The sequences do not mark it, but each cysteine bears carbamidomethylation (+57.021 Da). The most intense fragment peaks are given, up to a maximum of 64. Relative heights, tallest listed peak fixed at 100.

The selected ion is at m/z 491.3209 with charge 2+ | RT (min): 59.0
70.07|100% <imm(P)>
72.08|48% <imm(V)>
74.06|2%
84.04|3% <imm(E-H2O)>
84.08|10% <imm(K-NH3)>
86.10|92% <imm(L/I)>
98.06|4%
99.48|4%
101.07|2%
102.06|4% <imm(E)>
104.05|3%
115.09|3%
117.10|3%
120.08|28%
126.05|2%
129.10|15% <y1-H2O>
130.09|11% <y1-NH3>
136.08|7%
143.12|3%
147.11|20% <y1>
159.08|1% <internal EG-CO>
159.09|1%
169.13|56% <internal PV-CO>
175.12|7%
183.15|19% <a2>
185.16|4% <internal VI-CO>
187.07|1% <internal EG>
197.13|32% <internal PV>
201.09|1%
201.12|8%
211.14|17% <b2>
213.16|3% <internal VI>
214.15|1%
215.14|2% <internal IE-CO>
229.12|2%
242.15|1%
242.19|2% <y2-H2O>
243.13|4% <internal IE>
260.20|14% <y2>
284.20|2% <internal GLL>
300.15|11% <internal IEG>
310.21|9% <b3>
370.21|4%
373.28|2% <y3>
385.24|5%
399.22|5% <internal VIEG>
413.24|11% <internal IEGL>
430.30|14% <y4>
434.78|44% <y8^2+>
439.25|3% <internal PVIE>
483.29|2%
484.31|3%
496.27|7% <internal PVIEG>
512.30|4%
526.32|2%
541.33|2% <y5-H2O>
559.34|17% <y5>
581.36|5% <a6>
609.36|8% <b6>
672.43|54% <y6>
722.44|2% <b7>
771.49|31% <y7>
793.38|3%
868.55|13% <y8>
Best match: LPVIEGLLK (99%)
Elemental formula: C47H84N10O12 | Calculated mass: 980.6270 Da | Precursor mass error: +0.2 ppm | Share of listed intensity explained: 87% | Cleavages seen: 8 of 8 | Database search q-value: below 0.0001 | Organism: Phaeodactylum tricornutum | Order taken from the database: none

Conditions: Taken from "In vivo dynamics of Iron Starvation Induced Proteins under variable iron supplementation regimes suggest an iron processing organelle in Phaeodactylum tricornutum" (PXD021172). The sample was obtained from Phaeodactylum tricornutum. Recorded for this sample: material: cells. Digested with trypsin. Run on Q Exactive Plus.